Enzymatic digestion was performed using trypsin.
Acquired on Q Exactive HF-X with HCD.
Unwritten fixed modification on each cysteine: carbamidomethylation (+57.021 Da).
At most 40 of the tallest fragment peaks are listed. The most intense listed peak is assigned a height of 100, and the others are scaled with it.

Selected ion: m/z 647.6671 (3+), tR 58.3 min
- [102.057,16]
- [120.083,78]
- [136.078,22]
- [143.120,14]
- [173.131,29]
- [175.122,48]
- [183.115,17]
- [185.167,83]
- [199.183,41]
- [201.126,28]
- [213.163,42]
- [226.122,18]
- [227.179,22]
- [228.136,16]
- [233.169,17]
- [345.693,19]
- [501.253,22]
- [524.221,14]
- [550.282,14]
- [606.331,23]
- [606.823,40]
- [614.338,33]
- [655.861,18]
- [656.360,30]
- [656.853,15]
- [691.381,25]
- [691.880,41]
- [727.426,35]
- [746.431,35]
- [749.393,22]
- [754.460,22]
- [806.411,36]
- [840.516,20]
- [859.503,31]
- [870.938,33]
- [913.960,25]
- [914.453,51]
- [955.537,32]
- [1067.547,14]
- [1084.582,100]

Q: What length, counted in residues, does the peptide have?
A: Number of residues: 16.

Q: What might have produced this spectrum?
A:
1. LSENDAVIFFN[+0.9840]FRPDR (0.85)

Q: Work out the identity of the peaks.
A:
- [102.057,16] imm. E
- [120.083,78] imm. F
- [136.078,22] ?
- [143.120,14] ?
- [173.131,29] a2+
- [175.122,48] y1+
- [183.115,17] b2-H2O+
- [185.167,83] ?
- [199.183,41] ?
- [201.126,28] b2+
- [213.163,42] ?
- [226.122,18] ?
- [227.179,22] ?
- [228.136,16] ?
- [233.169,17] ?
- [345.693,19] y5++
- [501.253,22] ?
- [524.221,14] ?
- [550.282,14] y8++
- [606.331,23] ?
- [606.823,40] y9++
- [614.338,33] ?
- [655.861,18] ?
- [656.360,30] y10++
- [656.853,15] ?
- [691.381,25] ?
- [691.880,41] y11++
- [727.426,35] ?
- [746.431,35] ?
- [749.393,22] y12++
- [754.460,22] ?
- [806.411,36] y13++
- [840.516,20] ?
- [859.503,31] ?
- [870.938,33] y14++
- [913.960,25] ?
- [914.453,51] y15++
- [955.537,32] ?
- [1067.547,14] ?
- [1084.582,100] ?

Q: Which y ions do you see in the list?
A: y1, y5, y8, y9, y10, y11, y12, y13, y14 and y15.

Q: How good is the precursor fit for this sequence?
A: Computed m/z 647.6549, giving +18.9 ppm error.

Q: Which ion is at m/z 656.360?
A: The ion y10++ gives the peak at m/z 656.360; it corresponds to the last 10 residues (VIFFNFRPDR), charge 2+.

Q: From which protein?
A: 2,3-bisphosphoglycerate-independent phosphoglycerate mutase (pgm, A0A2X0R8V4, Brochothrix thermosphacta), residues 248 to 263 (not unique: other genes encoding it, 1).